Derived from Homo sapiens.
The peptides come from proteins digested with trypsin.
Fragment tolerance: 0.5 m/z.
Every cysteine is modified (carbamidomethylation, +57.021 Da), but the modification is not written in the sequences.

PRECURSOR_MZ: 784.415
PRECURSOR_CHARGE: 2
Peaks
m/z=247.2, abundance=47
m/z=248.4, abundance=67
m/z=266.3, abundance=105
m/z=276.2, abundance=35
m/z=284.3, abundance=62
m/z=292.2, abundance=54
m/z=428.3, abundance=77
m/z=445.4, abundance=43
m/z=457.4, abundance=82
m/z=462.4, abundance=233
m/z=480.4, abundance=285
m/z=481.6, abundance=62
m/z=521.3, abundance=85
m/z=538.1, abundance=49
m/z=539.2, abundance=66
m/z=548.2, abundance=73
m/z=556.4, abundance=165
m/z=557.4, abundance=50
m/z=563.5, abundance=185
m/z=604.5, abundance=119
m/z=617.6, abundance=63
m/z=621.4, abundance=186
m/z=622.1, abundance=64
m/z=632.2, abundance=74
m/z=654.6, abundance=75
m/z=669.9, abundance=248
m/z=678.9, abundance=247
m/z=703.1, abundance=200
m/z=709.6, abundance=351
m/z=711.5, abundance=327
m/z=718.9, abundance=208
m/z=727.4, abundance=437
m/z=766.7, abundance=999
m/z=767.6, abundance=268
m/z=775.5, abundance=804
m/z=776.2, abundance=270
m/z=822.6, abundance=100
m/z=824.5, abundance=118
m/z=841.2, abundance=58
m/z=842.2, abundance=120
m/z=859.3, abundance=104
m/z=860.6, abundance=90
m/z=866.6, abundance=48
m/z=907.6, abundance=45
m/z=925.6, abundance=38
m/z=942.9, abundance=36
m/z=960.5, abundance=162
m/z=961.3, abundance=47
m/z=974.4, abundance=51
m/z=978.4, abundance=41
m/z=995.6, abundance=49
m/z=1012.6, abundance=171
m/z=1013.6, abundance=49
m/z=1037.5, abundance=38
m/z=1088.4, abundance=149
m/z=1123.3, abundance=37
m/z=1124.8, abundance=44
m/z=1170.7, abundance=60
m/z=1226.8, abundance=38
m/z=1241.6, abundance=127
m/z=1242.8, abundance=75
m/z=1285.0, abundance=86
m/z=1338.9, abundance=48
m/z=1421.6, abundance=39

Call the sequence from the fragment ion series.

Precursor: m/z 784.415; charge: 2+; neutral mass: 1566.815 Da.

y series (read from the C-terminus; start 19.018, water plus a proton):
y2 284.3: +265.3 = maybe H + K/Q; order not shown
y4 480.4: +196.1 = maybe P + V; order not shown
y6 709.6: +229.2 = maybe D + N, or K/Q + T; order not shown
y7 822.6: +113.0 = L/I
y? 1012.6: +190.0 = an open gap
y? 1241.6: +229.0 = maybe D + N, or K/Q + T; order not shown
Subtracting the last y ion from MH+: 326.2 = possibly Y + Y

In the b series, reading runs from the N-terminus and begins at a proton (1.007):
b? 428.3: +427.3 = an open gap
b? 556.4: +128.1 = K/Q
b? 859.3: +302.9 = maybe F + R, or M(+15.99) + R; order not shown
b? 960.5: +101.2 = T
b? 1088.4: +127.9 = K/Q
b? 1421.6: +333.2 = maybe F + W, or M(+15.99) + W; order not shown
From the last b ion up to MH+ less water: 128.2 = K/Q

The complement of y 1241.6 lies 101.1 from b 428.3: T
The complement of y 284.3 lies 137.1 from b 1421.6: H

These steps get as far as [326.2 Da]T(K/Q)[190.0 Da]LT(K/Q)[196.1 Da]H(K/Q), leaving the gaps open. Read L as L or I.

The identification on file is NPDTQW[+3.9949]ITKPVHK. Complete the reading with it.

The gap of 326.2 is NPD, calculated 326.123.
The gap of 190.0 is W[+3.9949], calculated 190.074.
The gap of 196.1 is PV, calculated 196.121.
The whole peptide comes to 1566.815 Da, against 1566.815 measured.

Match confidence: fairly confident
Interpreted peaks:
284.3 → y2
480.4 → y4
709.6 → y6
822.6 → y7
1012.6 → y8
1241.6 → y10
621.4 → y10^2+
678.9 → y11^2+
727.4 → y12^2+
428.3 → b4
556.4 → b5
859.3 → b7
960.5 → b8
1088.4 → b9
1421.6 → b12
711.5 → b12^2+
266.3 → y2-H2O
462.4 → y4-H2O
995.6 → y8-NH3
669.9 → y11-H2O^2+
538.1 → b5-H2O
539.2 → b5-NH3
775.5 → parent-H2O^2+
776.2 → parent-NH3^2+
557.4 → b5 isotope
961.3 → b8 isotope
1013.6 → y8 isotope
1242.8 → y10 isotope